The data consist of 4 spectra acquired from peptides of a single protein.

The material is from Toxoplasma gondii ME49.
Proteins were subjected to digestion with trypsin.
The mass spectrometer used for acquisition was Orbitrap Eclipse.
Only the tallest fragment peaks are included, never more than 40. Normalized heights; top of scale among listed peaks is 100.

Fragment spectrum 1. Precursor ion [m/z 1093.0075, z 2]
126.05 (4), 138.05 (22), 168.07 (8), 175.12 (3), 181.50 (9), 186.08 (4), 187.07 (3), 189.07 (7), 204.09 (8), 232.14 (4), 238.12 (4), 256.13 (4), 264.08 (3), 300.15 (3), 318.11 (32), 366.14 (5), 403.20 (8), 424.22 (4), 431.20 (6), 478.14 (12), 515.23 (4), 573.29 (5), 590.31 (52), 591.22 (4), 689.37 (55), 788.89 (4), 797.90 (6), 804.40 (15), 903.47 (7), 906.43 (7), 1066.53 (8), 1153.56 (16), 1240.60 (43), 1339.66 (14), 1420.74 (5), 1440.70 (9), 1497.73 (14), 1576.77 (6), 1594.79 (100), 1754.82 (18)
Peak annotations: [(175.12, "y1"), (232.14, "y2"), (590.31, "y5"), (689.37, "y6"), (804.40, "y7"), (903.47, "y8"), (1066.53, "y9"), (1153.56, "y10"), (1240.60, "y11"), (1339.66, "y12"), (1440.70, "y13"), (1497.73, "y14"), (1594.79, "y15"), (797.90, "y15^2+"), (1754.82, "y16"), (189.07, "b2"), (318.11, "b3"), (431.20, "b4"), (591.22, "b5"), (1576.77, "y15-18"), (788.89, "y15-18^2+"), (403.20, "a4"), (187.07, "int(GE)"), (238.12, "int(PGT-18)"), (256.13, "int(PGT)"), (300.15, "int(GEI)")]
Best match: MGEIC(+57.02)PGTVSSYVDVPNFGR
Estimated probability: 99%

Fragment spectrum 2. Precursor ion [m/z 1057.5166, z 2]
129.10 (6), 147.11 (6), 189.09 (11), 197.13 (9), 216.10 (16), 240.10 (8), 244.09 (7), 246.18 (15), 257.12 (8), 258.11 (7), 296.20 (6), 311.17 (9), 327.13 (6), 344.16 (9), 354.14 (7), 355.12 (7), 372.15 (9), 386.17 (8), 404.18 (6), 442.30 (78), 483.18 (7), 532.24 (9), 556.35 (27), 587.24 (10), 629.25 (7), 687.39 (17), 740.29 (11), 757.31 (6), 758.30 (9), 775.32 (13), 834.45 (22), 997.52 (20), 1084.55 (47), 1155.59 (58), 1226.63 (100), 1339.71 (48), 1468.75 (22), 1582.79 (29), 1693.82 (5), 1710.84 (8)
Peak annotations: [(147.11, "y1"), (246.18, "y2"), (442.30, "y4"), (556.35, "y5"), (687.39, "y6"), (834.45, "y7"), (997.52, "y8"), (1084.55, "y9"), (1155.59, "y10"), (1226.63, "y11"), (1339.71, "y12"), (1468.75, "y13"), (1582.79, "y14"), (1710.84, "y15"), (189.09, "b2"), (404.18, "b4"), (532.24, "b5"), (775.32, "b7"), (129.10, "y1-18"), (1693.82, "y15-17"), (258.11, "b3-18"), (386.17, "b4-18"), (629.25, "b6-17"), (757.31, "b7-18"), (758.30, "b7-17"), (197.13, "int(PV)"), (216.10, "int(SQ)"), (244.09, "int(NE)"), (257.12, "int(QQ)"), (296.20, "int(PVV)"), (311.17, "int(NPV)"), (344.16, "int(SQQ)"), (354.14, "int(QNE-18)"), (372.15, "int(QNE)")]
Best match: STSQQNEIAASYFMNPVVK
Estimated probability: 99%

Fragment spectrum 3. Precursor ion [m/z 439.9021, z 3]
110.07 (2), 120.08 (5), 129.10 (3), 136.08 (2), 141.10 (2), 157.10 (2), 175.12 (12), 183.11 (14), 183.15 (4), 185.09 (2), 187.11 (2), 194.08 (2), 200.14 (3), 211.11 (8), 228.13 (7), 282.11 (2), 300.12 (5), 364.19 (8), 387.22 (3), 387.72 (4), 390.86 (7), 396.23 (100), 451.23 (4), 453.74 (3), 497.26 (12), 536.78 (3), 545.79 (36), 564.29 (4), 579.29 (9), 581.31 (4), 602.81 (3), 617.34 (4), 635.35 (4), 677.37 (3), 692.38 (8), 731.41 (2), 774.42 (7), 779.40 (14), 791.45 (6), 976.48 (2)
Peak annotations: [(175.12, "y1"), (581.31, "y4"), (791.45, "y6"), (396.23, "y6^2+"), (453.74, "y7^2+"), (497.26, "y8^2+"), (545.79, "y9^2+"), (364.19, "y9^3+"), (602.81, "y10^2+"), (228.13, "b2"), (564.29, "y4-17"), (677.37, "y5-17"), (774.42, "y6-17"), (387.22, "y6-18^2+"), (387.72, "y6-17^2+"), (976.48, "y8-17"), (536.78, "y9-18^2+"), (211.11, "b2-17"), (200.14, "a2"), (157.10, "int(PS-28)"), (185.09, "int(PS)"), (282.11, "int(PSD-18)"), (300.12, "int(PSD)"), (617.34, "int(PLSYR)"), (136.08, "imm(Y)")]
Best match: LNPSDPLSYRR
Estimated probability: 99%

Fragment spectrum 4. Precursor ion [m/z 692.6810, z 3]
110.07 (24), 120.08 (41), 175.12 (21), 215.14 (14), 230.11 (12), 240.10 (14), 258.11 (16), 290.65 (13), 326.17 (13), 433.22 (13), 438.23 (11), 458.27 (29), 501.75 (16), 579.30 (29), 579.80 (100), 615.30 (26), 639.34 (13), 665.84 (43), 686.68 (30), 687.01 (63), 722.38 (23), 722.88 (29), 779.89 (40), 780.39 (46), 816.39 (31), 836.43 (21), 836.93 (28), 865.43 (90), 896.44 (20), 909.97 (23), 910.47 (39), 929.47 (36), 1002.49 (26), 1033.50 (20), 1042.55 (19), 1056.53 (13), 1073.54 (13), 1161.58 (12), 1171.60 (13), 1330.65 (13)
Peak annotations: [(175.12, "y1"), (639.34, "y5"), (865.43, "y7"), (433.22, "y7^2+"), (1002.49, "y8"), (501.75, "y8^2+"), (1073.54, "y9"), (615.30, "y11^2+"), (1330.65, "y12"), (665.84, "y12^2+"), (722.38, "y13^2+"), (779.89, "y14^2+"), (836.43, "y15^2+"), (909.97, "y16^2+"), (258.11, "b2"), (240.10, "b2-18"), (1056.53, "b10-18"), (230.11, "a2"), (686.68, "precursor-18^3+"), (687.01, "precursor-17^3+"), (215.14, "int(LT)"), (110.07, "imm(H)"), (120.08, "imm(F)"), (780.39, "y14^2+ M+1"), (836.93, "y15^2+ M+1"), (910.47, "y16^2+ M+1")]
Best match: QEFLDLTGVAHPEQHAQR
Estimated probability: 99%

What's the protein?
Uncharacterized protein (TGME49_217510, S8G8Y2).

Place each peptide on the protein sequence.
STSQQNEIAASYFMNPVVK (22-40), QEFLDLTGVAHPEQHAQR (205-222), LNPSDPLSYRR (254-264), MGEICPGTVSSYVDVPNFGR (291-310).

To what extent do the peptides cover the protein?
Coverage: 68 of 380 residues, 18%.